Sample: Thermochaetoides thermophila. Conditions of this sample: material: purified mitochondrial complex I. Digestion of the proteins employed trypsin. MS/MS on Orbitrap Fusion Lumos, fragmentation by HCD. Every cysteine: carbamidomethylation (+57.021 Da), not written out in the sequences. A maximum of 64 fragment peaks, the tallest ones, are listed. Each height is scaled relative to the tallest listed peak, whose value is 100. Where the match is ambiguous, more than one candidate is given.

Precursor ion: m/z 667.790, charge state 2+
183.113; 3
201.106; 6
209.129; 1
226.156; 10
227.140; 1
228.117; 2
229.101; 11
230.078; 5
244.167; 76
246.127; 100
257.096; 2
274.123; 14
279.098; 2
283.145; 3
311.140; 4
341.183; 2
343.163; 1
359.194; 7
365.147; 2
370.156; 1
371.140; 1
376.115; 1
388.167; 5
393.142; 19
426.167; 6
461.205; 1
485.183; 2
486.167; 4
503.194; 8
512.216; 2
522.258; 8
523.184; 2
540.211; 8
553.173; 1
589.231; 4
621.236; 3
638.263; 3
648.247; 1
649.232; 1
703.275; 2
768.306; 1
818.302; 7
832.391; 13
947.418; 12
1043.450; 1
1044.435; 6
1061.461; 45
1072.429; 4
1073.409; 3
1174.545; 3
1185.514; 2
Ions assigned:
244.167  y2 +PK
359.194  y3 +D
522.258  y4 +Y
832.391  y6 +YF
947.418  y7 +D
1061.461  y8 +N
1174.545  y9 +I
274.123  b2 +CI
388.167  b3 +N
503.194  b4 +D
226.156  y2-18
227.140  y2-17
341.183  y3-18
1043.450  y8-18
1044.435  y8-17
370.156  b3-18
371.140  b3-17
485.183  b4-18
486.167  b4-17
648.247  b5-18
649.232  b5-17
1073.409  b8-18
246.127  a2
230.078  int. ND
279.098  int. DY
283.145  int. YF-28
311.140  int. YF
343.163  int. IND
393.142  int. NDY
426.167  int. DYF
540.211  int. NDYF
589.231  int. DYFY
Candidates, best first:
#1 CINDYFYDPK - 99%
PTMs: only the fixed ones | Share of listed intensity explained: 87% | Backbone bonds with an ion: 7 of 9 | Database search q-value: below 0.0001 | Measured neutral mass: 1333.565 Da